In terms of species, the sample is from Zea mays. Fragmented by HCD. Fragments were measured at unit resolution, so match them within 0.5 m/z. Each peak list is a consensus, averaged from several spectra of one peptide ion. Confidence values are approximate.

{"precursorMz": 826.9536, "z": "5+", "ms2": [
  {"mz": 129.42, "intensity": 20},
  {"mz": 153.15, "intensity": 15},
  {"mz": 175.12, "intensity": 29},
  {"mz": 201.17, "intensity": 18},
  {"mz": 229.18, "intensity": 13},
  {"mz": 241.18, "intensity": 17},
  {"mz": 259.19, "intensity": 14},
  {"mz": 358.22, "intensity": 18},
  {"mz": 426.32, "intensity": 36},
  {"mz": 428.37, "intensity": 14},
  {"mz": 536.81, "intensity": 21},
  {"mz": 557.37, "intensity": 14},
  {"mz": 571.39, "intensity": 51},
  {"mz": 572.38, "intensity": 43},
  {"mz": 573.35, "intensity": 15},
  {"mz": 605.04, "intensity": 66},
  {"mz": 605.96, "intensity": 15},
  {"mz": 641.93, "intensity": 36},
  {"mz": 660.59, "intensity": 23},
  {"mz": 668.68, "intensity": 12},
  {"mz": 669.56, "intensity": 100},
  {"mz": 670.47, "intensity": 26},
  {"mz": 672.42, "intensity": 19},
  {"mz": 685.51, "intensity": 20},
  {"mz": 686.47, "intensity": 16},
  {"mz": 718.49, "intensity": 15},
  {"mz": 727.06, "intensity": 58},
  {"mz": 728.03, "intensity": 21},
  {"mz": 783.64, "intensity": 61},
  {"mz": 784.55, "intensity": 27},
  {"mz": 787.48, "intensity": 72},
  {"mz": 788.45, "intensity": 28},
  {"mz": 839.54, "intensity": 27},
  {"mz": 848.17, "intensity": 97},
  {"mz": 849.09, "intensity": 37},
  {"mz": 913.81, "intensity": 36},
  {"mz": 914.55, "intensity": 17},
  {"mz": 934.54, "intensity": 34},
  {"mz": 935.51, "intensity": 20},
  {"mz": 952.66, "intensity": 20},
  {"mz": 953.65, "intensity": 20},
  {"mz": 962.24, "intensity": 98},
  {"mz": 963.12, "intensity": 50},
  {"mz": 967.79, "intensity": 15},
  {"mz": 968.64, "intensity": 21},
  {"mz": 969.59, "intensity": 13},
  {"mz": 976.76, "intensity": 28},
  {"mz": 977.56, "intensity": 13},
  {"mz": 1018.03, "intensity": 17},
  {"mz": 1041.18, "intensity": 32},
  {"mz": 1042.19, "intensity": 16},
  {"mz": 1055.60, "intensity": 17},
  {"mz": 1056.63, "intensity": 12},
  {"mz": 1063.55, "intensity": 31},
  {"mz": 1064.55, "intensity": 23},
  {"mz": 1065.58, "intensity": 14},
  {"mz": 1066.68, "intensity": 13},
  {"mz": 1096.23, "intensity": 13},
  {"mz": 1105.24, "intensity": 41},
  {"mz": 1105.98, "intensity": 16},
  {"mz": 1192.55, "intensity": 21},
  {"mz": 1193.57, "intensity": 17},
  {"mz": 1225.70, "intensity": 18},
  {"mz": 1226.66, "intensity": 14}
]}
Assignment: RSALEDDFEEEEEDKEEQPMEIDEPNGRENDNHR, probability 99%
Modified residues: none
Chemical formula: C166H252N50O72S
Calculated mass: 4129.7315 Da
Matched intensity: 52%
Bonds covered: 15 of 33
Ions assigned: 175.12 [y1+], 426.32 [y3+], 605.04 [y10++], 669.56 [y11++], 727.06 [y12++], 783.64 [y13++], 962.24 [y16++], 428.37 [b4+], 557.37 [b5+], 672.42 [b6+], 787.48 [b7+], 934.54 [b8+], 1063.55 [b9+], 976.76 [b16++], 1041.18 [b17++], 1105.24 [b18++], 1096.23 [b18-H2O++], 848.17 [b14++ or y14++], 1192.55 [b10+ or y29+++], 788.45 [b7+ M+1], 935.51 [b8+ M+1], 1064.55 [b9+ M+1]